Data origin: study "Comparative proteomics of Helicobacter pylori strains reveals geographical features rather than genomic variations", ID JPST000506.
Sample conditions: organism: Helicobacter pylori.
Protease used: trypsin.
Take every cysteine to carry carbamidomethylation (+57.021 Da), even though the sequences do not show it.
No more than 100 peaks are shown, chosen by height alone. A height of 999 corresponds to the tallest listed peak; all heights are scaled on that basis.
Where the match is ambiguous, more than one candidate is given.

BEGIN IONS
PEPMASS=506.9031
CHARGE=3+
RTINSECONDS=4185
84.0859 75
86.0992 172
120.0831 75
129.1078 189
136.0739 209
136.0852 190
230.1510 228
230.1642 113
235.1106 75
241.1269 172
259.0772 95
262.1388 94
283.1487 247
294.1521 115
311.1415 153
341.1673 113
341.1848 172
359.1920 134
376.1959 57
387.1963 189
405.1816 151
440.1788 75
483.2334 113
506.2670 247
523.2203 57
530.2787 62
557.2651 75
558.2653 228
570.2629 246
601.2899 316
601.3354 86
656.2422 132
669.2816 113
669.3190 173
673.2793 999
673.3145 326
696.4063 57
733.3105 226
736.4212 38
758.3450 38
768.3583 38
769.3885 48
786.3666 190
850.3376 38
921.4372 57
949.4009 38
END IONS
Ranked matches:
1. TREGNDLYFEM(ox)K	0.99
Mods: oxidation on M11 | Elemental formula: C65H99N17O23S | Share of listed intensity explained: 50% | Bonds covered: 6 of 11 | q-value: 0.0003 | Protein: ATP synthase subunit beta (atpD, P55988) | Protein positions: 189-200 | Organism: Helicobacter pylori | Observed mass: 1517.687 Da | Order not fixed by the main ion series: T1-E3, G4-N5, F9-E10, M11-K12
Assigned peaks: 294.1521 y(2), 570.2629 y(4), 733.3105 y(5), 387.1963 b(3), 558.2653 b(5), 673.2793 b(6), 786.3666 b(7), 359.1920 y(3)-CH4SO, 405.1816 y(3)-H2O, 669.3190 y(5)-CH4SO, 241.1269 b(2)-NH3, 768.3583 b(7)-H2O, 230.1642 a(2), 440.1788 int YFE, 86.0992 immonium L/I, 120.0831 immonium F, 136.0739 immonium Y